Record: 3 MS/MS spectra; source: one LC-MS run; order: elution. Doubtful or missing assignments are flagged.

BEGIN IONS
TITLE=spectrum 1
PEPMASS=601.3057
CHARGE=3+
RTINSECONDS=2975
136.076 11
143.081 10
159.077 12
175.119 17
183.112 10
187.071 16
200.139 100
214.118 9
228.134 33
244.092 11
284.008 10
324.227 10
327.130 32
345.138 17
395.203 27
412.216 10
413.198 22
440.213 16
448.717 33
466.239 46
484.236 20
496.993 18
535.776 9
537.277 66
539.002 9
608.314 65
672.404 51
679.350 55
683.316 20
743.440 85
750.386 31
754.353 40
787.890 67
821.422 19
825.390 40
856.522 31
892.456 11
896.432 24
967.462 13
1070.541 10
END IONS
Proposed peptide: NIPPQMSAAAAAAAAAYGR (near certain, 99%)
Labelled peaks: y(1) 175.119; y(3) 395.203; y(4) 466.239; y(5) 537.277; y(6) 608.314; y(7) 679.350; y(8) 750.386; y(9) 821.422; y(10) 892.456; y(17)^2 787.890; b(2) 228.134; a(2) 200.139; AA internal 143.081; SA internal 159.077; AAA internal 214.118; immonium Y 136.076

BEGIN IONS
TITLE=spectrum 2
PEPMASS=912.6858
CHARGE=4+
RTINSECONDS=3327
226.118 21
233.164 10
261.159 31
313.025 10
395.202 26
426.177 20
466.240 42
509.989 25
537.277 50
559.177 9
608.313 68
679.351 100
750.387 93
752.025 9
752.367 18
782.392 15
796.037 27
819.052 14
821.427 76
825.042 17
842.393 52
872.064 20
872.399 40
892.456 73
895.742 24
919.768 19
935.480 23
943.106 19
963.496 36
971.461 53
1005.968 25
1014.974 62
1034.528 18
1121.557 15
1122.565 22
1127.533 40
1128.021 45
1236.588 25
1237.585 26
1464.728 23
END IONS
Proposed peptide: AGM[+15.9949]NGELTSPGAAYAGLHNISPQMSAAAAAAAAAAAYGR (very likely, 90%)
Labelled peaks: y(3) 395.202; y(4) 466.240; y(5) 537.277; y(6) 608.313; y(7) 679.351; y(8) 750.387; y(9) 821.427; y(10) 892.456; y(11) 963.496; y(12) 1034.528; b(20)^2 971.461; b(21)^2 1014.974; b(23)^2 1127.533; b(6)-NH3 559.177; b(21)-H2O^2 1005.968; PQ internal 226.118

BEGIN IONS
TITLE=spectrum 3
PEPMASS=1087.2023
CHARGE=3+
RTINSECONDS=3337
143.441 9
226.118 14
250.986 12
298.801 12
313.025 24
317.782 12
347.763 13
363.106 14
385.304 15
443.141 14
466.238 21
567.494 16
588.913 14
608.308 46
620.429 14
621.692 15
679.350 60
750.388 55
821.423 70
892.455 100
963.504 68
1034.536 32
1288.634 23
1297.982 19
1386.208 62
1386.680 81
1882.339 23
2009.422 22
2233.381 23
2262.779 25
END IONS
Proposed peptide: MNGSLTSPGAYAGLHNIPPQMSAAAAAAAAAYGR via the M+1 peak (toss-up, 50%); MN[+0.9840]GSLTSPGAYAGLHNIPPQMSAAAAAAAAAYGR (long shot, 5%)
Labelled peaks for the leading candidate: y(4) 466.238; y(6) 608.308; y(7) 679.350; y(8) 750.388; y(9) 821.423; y(10) 892.455; y(11) 963.504; y(12) 1034.536; PQ internal 226.118

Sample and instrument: The biological material was derived from Homo sapiens. Fragmentation was carried out by HCD.